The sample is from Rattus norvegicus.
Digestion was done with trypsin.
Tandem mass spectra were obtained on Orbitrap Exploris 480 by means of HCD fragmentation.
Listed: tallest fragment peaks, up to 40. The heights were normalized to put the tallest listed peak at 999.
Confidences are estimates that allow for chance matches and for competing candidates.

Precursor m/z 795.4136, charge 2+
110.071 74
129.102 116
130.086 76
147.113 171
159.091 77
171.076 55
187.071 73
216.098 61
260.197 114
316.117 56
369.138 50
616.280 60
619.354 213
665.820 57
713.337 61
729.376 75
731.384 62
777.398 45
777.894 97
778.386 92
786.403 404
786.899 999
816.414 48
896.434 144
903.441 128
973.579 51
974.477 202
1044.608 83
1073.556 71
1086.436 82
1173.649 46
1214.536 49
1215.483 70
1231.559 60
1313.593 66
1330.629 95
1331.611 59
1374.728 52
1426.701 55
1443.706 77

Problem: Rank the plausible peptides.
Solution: QSNSEASLREEVLK [high, 99%]

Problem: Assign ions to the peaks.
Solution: 786.899 = prec-NH3 2+ | 786.403 = prec-H2O 2+ | 147.113 = y_1 | 129.102 = y_1-H2O | 260.197 = y_2 | 1330.629 = b_12 | 1044.608 = y_9 | 1443.706 = b_13 | 130.086 = y_1-NH3 | 1313.593 = b_12-NH3 | 731.384 = y_13 2+ | 216.098 = b_2 | 616.280 = b_11 2+ | 1231.559 = b_11 | 665.820 = b_12 2+ | 1426.701 = b_13-NH3 | 1374.728 = y_12 | 973.579 = y_8 | 1214.536 = b_11-NH3 | 1173.649 = y_10

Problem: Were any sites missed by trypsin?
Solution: Missed sites: 1, after R9.

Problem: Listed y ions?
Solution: y1, y2, y8, y9, y10, y12 and y13.

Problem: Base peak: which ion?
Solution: mz=786.899; ion=prec-NH3 2+; description=the whole peptide after loss of ammonia